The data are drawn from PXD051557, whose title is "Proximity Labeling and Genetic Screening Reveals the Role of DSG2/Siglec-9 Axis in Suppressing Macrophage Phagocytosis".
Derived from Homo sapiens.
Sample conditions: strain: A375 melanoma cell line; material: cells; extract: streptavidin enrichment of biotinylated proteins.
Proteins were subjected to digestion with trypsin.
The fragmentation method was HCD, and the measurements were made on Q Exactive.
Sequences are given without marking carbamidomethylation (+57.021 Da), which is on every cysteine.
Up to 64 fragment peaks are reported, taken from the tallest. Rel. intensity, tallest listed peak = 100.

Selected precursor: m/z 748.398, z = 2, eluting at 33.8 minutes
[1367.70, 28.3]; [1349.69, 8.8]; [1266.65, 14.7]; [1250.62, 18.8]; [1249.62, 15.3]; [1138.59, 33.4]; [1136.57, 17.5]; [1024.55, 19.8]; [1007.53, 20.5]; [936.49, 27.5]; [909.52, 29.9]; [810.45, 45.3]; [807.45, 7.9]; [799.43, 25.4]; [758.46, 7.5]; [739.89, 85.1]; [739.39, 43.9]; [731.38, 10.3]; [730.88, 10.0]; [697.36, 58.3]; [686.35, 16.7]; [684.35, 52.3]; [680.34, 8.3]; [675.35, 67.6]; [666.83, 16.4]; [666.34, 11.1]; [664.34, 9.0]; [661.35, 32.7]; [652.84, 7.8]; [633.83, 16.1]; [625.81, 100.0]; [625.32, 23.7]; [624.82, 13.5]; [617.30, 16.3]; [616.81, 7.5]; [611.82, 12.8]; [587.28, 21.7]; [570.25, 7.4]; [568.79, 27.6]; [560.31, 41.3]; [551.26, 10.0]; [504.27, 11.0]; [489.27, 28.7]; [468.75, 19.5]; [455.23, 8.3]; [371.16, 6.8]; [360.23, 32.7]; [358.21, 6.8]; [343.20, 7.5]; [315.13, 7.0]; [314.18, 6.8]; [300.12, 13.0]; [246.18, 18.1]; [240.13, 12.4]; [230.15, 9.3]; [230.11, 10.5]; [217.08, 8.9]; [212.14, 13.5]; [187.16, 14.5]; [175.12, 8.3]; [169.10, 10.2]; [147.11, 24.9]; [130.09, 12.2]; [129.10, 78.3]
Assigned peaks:
147.11	y1
246.18	y2
360.23	y3
489.27	y4
560.31	y5
697.36	y6
810.45	y7
909.52	y8
1024.55	y9
1138.59	y10
1266.65	y11
633.83	y11^2+
1367.70	y12
684.35	y12^2+
230.15	b2
358.21	b3
587.28	b5
686.35	b6
799.43	b7
936.49	b8
468.75	b8^2+
1007.53	b9
504.27	b9^2+
1136.57	b10
568.79	b10^2+
1250.62	b11
625.81	b11^2+
1349.69	b12
675.35	b12^2+
129.10	y1-H2O
130.09	y1-NH3
343.20	y3-NH3
680.34	y6-NH3
1249.62	y11-NH3
624.82	y11-H2O^2+
625.32	y11-NH3^2+
212.14	b2-H2O
455.23	b4-NH3
570.25	b5-NH3
616.81	b11-H2O^2+
617.30	b11-NH3^2+
666.34	b12-H2O^2+
666.83	b12-NH3^2+
739.39	precursor-H2O^2+
739.89	precursor-NH3^2+
230.11	int TQ
315.13	int AEN
Leading candidate: KTQNDVLHAENVK - secure, 99%
Modified residues: none; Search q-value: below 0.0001; Protein: Radixin (RDX, P35241); Organism: Homo sapiens; Observed mass: 1494.781 Da; Residues the ladder does not order: none